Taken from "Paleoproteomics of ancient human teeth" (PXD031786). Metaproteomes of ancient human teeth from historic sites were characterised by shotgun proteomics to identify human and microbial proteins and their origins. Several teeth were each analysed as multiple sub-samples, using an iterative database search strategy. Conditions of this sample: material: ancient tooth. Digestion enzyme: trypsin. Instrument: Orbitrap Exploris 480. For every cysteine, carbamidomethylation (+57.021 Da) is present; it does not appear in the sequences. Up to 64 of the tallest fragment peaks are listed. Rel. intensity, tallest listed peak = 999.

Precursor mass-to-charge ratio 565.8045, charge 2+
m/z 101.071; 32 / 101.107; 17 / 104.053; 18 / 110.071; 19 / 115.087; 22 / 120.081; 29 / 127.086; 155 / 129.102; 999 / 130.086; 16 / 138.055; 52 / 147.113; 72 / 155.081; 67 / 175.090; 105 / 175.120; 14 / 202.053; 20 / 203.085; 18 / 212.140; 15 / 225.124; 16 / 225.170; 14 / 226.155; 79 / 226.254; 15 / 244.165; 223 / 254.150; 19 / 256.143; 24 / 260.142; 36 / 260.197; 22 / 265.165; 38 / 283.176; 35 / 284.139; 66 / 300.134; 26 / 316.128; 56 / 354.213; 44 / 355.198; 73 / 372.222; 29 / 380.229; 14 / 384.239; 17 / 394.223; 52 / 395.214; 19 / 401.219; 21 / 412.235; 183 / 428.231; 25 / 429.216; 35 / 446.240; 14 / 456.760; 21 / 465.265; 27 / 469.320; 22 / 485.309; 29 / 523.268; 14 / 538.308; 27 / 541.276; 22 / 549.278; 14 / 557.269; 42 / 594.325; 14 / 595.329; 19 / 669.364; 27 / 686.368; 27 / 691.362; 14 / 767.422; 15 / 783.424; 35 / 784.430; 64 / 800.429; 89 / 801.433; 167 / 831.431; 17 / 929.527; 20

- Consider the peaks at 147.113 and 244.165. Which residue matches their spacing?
  Here the gap is 97.052, a match for proline (P) with its residue mass of 97.053.

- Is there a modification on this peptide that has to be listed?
  Yes, dioxidation on W5.

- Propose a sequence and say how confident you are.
  AMKPW(diox)IQPK, 0.90

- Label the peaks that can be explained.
  y(1)-H2O = 129.102, y(2) = 244.165, a(2) = 175.090, y(6) = 800.429, y(2)-H2O = 226.155, y(3)-NH3 = 355.198, y(1) = 147.113, y(3)-H2O = 354.213, imm(Q) = 101.071, y(3) = 372.222, y(4) = 485.309, b(4) = 428.231, imm(M) = 104.053, b(2) = 203.085, imm(K) = 101.107, y(1)-NH3 = 130.086